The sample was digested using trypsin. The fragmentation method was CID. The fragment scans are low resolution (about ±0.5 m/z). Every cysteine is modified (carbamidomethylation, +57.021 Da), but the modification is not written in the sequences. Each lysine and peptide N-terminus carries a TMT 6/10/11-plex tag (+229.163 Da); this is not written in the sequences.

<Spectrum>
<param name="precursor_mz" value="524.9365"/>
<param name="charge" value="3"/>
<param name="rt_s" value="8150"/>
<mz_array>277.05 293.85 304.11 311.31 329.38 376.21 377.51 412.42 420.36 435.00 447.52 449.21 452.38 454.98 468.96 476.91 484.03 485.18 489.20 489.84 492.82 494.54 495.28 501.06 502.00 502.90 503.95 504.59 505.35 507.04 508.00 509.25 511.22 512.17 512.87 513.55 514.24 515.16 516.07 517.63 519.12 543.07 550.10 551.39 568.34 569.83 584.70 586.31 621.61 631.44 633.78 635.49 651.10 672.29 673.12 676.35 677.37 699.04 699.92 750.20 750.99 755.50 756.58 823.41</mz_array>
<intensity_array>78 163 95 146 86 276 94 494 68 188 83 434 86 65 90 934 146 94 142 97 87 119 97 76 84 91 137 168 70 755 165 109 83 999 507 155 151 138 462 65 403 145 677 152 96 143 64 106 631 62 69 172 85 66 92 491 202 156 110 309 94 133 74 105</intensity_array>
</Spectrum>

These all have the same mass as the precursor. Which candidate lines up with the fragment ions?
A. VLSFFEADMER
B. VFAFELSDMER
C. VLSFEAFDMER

Answer: A
Ion types: b and y; matched: 10 for A, 7 for B and 6 for C.

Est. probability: 0.99
Fragment matches:
mz,ion
512.17,b7++
476.91,b6++
550.10,y4
412.42,b5++
676.35,b4
449.21,y7++
519.12,precursor-H2O+++
750.20,y6
677.37,b4 13C
435.00,y3
635.49,b9++
311.31,y5++
569.83,b8++
823.41,b5
304.11,y2
511.22,b3-H2O